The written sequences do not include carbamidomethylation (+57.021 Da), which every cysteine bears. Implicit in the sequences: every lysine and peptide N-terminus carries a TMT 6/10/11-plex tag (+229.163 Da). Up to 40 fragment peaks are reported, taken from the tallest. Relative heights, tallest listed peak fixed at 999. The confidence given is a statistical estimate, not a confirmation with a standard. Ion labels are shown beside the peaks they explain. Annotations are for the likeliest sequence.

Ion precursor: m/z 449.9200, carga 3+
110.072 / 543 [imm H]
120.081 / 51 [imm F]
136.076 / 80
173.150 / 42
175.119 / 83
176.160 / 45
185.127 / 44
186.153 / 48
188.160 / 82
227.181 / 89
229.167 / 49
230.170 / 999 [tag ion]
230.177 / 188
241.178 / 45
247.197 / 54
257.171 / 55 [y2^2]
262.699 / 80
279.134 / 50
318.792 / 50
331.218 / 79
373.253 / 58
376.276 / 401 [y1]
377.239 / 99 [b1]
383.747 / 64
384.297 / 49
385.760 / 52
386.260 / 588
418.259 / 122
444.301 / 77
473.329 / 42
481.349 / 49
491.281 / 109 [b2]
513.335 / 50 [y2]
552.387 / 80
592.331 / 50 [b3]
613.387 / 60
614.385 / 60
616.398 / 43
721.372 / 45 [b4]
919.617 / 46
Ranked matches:
1. FNTENHK	99%
Modifications: only the fixed ones
Chemical formula: C54[13C]8H96N14[15N]2O17
Cleavages seen: 6 of 6

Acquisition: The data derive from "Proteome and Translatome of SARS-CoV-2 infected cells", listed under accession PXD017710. The sample material stems from Homo sapiens. The sample: run type: fraction series; material: cells; fraction: 7. Proteolysis was carried out with trypsin. For these measurements the instrument was Q Exactive HF and fragmentation was done by HCD.